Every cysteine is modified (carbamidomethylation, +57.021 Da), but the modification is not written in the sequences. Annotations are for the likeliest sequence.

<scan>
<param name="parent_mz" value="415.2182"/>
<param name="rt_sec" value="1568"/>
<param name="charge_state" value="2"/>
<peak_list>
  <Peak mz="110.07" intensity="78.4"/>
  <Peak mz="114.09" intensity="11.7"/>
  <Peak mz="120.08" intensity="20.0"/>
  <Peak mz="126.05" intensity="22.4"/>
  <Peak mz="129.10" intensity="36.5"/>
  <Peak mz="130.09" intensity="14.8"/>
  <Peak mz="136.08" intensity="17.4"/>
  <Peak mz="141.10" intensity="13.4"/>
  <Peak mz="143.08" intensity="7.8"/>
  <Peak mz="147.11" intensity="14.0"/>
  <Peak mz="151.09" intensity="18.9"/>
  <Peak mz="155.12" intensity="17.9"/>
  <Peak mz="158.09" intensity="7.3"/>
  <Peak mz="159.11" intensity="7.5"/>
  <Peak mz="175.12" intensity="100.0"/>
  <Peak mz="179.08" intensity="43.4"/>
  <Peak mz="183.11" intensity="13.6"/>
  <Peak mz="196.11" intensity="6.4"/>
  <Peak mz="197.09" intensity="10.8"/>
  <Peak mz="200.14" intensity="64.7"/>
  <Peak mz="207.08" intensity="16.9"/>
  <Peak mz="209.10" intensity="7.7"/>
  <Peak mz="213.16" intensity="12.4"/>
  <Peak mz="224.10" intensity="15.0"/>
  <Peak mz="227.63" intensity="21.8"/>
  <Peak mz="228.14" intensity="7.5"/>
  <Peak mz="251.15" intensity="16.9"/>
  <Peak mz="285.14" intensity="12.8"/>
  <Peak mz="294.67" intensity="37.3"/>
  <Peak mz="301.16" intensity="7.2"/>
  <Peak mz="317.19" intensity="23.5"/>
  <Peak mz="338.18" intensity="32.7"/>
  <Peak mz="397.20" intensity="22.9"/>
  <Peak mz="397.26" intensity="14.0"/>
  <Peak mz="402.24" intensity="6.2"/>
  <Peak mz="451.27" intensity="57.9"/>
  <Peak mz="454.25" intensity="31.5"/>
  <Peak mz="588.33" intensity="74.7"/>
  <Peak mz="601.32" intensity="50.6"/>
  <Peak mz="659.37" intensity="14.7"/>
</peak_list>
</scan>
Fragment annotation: 175.12 -> y1, 588.33 -> y5, 294.67 -> y5++, 224.10 -> b2-H2O, 659.37 -> y6, 143.08 -> a1, 158.09 -> y1-NH3
Proposed peptide: (ac)-QAERGAR
Probability correct: 55%
Close rivals: something else (prob. 45%)

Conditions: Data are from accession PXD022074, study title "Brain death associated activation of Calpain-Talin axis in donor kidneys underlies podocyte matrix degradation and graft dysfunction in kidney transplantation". The sample was sourced from Homo sapiens. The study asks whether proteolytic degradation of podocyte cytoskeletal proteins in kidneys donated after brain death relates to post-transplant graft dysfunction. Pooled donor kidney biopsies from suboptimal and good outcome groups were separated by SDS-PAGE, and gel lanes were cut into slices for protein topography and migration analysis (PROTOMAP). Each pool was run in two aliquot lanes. Digestion: trypsin. The instrument in this experiment was Q Exactive HF.